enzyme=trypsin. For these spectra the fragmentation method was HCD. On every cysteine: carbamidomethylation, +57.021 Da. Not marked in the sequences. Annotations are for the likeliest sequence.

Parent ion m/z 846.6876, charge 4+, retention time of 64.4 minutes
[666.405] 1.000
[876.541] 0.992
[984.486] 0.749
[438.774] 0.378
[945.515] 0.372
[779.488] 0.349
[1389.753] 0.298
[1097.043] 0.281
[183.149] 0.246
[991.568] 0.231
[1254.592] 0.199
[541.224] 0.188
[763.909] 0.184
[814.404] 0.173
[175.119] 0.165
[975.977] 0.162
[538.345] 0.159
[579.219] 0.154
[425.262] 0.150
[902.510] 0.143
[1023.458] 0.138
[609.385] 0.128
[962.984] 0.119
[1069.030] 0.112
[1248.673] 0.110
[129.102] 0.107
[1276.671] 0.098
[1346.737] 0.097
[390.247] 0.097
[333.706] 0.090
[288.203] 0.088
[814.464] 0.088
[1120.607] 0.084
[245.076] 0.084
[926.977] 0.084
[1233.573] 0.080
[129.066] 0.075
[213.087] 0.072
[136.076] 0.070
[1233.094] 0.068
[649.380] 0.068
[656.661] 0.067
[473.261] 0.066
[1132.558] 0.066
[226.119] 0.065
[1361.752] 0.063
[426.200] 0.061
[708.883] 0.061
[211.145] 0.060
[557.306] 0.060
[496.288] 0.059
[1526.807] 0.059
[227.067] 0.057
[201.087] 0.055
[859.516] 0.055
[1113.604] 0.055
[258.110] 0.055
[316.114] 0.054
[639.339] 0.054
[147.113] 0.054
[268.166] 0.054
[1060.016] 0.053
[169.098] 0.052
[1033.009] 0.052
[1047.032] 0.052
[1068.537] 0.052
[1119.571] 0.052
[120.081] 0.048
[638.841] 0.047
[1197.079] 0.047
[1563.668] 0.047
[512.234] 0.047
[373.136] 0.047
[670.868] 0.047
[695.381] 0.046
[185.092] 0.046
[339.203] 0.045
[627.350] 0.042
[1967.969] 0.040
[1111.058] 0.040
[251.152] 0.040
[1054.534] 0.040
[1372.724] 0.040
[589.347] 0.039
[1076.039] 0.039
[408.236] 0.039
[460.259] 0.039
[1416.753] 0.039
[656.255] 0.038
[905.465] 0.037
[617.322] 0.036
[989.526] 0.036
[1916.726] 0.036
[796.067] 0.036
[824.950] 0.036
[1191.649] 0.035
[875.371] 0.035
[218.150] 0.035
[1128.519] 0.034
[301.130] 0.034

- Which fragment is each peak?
  175.12 [y1 +R] | 288.20 [y2 +L] | 425.26 [y3 +H] | 538.35 [y4 +I] | 609.39 [y5 +A] | 666.41 [y6 +G] | 333.71 [y6^2+] | 779.49 [y7 +L] | 390.25 [y7^2+] | 876.54 [y8 +P] | 438.77 [y8^2+] | 991.57 [y9 +D] | 496.29 [y9^2+] | 1120.61 [y10 +E] | 1191.65 [y11 +A] | 1248.67 [y12 +G] | 1416.75 [y14 +PA] | 708.88 [y14^2+] | 1054.53 [y19^2+] | 945.52 [b7] | 473.26 [b7^2+] | 1113.60 [b9 +PA] | 557.31 [b9^2+] | 1276.67 [b10 +Y] | 638.84 [b10^2+] | 1389.75 [b11 +L] | 695.38 [b11^2+] | 1526.81 [b12 +H] | 763.91 [b12^2+] | 926.98 [b14^2+ +YY] | 1967.97 [b15 +D] | 984.49 [b15^2+] | 656.66 [b15^3+] | 1033.01 [b16^2+ +P] | 1068.54 [b17^2+ +A] | 1097.04 [b18^2+ +G] | 1132.56 [b19^2+ +A] | 1197.08 [b20^2+ +E] | 1254.59 [b21^2+ +D] | 408.24 [y3-NH3] | 649.38 [y6-NH3] | 859.52 [y8-NH3] | 1372.72 [b11-NH3] | 975.98 [b15-NH3^2+] | 1060.02 [b17-NH3^2+] | 1361.75 [a11] | 129.07 [internal AG] | 169.10 [internal PA] | 183.15 [internal PL-CO] | 185.09 [internal DP-CO] | 201.09 [internal AE] | 211.15 [internal PL] | 213.09 [internal DP] | 226.12 [internal PAG] | 227.07 [internal ED-H2O] | 245.08 [internal ED] | 251.15 [internal LH] | 258.11 [internal GAE] | 268.17 [internal PLG] | 301.13 [internal HY] | 316.11 [internal AED] | 339.20 [internal PLGA] | 373.14 [internal GAED] | 426.20 [internal PAGAE] | 541.22 [internal PAGAED] | 579.22 [internal HYYD] | 589.35 [internal PLGAIH] | 120.08 [F immonium] | 136.08 [Y immonium] | 639.34 [b10^2+ M+1] | 1069.03 [b17^2+ M+1]

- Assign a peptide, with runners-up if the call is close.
  [+43.0058]-KFILREDPAYLHYYDPAGAEDPLGAIHLR (prob. 99%)

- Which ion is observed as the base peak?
  The peak at m/z 666.405 is the ion y6, which here means the last 6 residues (GAIHLR), charge 1+.